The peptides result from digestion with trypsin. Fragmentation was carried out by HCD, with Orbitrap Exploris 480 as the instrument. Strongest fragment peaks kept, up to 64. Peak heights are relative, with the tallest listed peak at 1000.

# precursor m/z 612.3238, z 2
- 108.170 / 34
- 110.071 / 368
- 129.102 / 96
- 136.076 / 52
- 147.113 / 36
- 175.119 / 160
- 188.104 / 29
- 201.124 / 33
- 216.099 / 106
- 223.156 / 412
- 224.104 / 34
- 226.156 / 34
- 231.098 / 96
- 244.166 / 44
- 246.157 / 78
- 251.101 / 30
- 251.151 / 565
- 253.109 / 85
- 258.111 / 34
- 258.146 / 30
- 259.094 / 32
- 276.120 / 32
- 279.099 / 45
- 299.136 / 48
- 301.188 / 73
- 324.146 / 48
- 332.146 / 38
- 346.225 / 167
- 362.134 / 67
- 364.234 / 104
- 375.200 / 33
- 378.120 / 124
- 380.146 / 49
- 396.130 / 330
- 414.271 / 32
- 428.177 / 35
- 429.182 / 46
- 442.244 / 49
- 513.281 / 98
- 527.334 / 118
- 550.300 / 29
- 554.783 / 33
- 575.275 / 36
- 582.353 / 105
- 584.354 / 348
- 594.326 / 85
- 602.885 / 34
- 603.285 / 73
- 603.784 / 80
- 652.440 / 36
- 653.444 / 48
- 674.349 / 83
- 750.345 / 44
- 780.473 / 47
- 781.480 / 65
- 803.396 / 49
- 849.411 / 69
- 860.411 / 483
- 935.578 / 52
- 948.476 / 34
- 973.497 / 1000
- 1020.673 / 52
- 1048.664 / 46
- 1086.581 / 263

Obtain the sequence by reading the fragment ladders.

Converting the precursor at m/z 612.3238 (2+) to neutral mass gives 1222.633 Da.

We read the y series from the C-terminus, starting from water plus a proton (19.018):
y1 175.119: +156.101 = R
y2 246.157: +71.038 = A
y3 375.200: +129.043 = E
y5 575.275: +200.075 = a gap that may be A + E, or C + P (this step gives no order)
y6 674.349: +99.074 = V
y7 803.396: +129.047 = E
y8 860.411: +57.015 = G
y9 973.497: +113.086 = L/I
y10 1086.581: +113.084 = L/I
What remains between the final y ion and the whole peptide (MH+)? 137.06 = H

From a start of one proton (1.007), the b ions read from the N-terminal end:
b2 251.151: +250.144 = a gap that may be H + L/I (this step gives no order)
b3 364.234: +113.083 = L/I
b(n) 550.300: +186.066 = a gap that may be W, or A + D, or E + G (this step gives no order)

Reading, N- to C-terminus: HLLGEV(200.075 Da)EAR (unresolved stretches are given as masses). Each L may be isoleucine.

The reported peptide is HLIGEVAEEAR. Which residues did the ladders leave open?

200.075 Da is AE, whose residues add up to 200.080.
Whole peptide: calculated 1222.631 Da, measured 1222.633.

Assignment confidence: 99%
Interpreted peaks:
m/z 110.071: H immonium
m/z 175.119: y1
m/z 223.156: a2
m/z 231.098: int(EE-CO)
m/z 246.157: y2
m/z 251.151: b2
m/z 259.094: int(EE)
m/z 346.225: b3-H2O
m/z 364.234: b3
m/z 375.200: y3
m/z 550.300: b5
m/z 575.275: y5
m/z 674.349: y6
m/z 803.396: y7
m/z 860.411: y8
m/z 973.497: y9
m/z 1086.581: y10